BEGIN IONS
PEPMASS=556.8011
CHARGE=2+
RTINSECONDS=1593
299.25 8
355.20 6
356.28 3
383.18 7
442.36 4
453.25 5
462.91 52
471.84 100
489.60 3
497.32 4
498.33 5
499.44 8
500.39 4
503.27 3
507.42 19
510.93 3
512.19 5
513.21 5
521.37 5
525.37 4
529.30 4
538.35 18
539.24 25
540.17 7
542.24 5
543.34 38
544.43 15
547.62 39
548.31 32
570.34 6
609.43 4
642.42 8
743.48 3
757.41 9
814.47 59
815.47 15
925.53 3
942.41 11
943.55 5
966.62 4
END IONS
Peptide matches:
1) VAQGDVPEGLK | firm
Mods: none
Monoisotopic mass: 1111.5873 Da
Error: +0.3 ppm
Share of listed intensity explained: 72%
Backbone bonds with an ion: 7 of 10
Order not fixed by the main ion series: P7-L10
Matched peaks: 471.84 -> y(9)^2 | 814.47 -> y(8) | 462.91 -> y(9)-18^2 | 547.62 -> precursor-18^2 | 543.34 -> y(5) | 507.42 -> y(10)^2 | 815.47 -> y(8) M+1 | 544.43 -> y(5) M+1 | 942.41 -> y(9) | 757.41 -> y(7) | 642.42 -> y(6) | 299.25 -> b(3) | 570.34 -> b(6) | 943.55 -> y(9) M+1 | 453.25 -> b(5)-18 | 525.37 -> y(5)-18 | 966.62 -> b(10) | 356.28 -> b(4) | 925.53 -> y(9)-17

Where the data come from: Protease: trypsin. Recorded with CID fragmentation (instrument: LTQ Orbitrap Velos). Fragments were measured at unit resolution, so match them within 0.5 m/z.